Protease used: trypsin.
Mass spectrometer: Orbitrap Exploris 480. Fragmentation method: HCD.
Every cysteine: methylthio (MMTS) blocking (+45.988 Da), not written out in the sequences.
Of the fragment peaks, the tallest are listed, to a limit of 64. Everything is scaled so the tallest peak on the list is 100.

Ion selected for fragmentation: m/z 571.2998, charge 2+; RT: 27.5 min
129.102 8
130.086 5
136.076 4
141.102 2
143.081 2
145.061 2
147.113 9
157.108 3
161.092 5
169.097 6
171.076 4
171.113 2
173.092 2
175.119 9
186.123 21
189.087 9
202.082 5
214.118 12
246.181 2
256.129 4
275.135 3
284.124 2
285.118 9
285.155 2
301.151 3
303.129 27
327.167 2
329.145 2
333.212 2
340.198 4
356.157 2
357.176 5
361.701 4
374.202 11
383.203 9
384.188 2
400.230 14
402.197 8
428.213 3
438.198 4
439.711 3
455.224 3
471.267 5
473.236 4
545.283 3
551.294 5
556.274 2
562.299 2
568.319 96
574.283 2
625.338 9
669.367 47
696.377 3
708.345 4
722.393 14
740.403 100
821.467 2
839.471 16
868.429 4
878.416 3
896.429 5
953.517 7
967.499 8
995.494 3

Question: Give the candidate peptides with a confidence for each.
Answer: TSNVATPAPAGR, 99%

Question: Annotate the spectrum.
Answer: y1 (175.119) | y4 (400.230) | y5 (471.267) | y6 (568.319) | y7 (669.367) | y8 (740.403) | y9 (839.471) | y10 (953.517) | b2 (189.087) | b3 (303.129) | b4 (402.197) | b5 (473.236) | b6 (574.283) | y1-H2O (157.108) | y4-NH3 (383.203) | y6-NH3 (551.294) | y8-H2O (722.393) | y8-H2O++ (361.701) | y9-H2O (821.467) | b2-H2O (171.076) | b3-H2O (285.118) | b4-H2O (384.188) | b5-H2O (455.224) | b6-H2O (556.274) | a2 (161.092) | a3 (275.135) | a4 (374.202) | precursor-H2O++ (562.299) | int(PA-CO) (141.102) | int(PA) (169.097) | int(VA) (171.113) | int(AT) (173.092) | int(NV-CO) (186.123) | int(SN) (202.082) | int(NV) (214.118) | int(NVA) (285.155) | int(SNV) (301.151)

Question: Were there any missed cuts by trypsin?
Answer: No missed sites.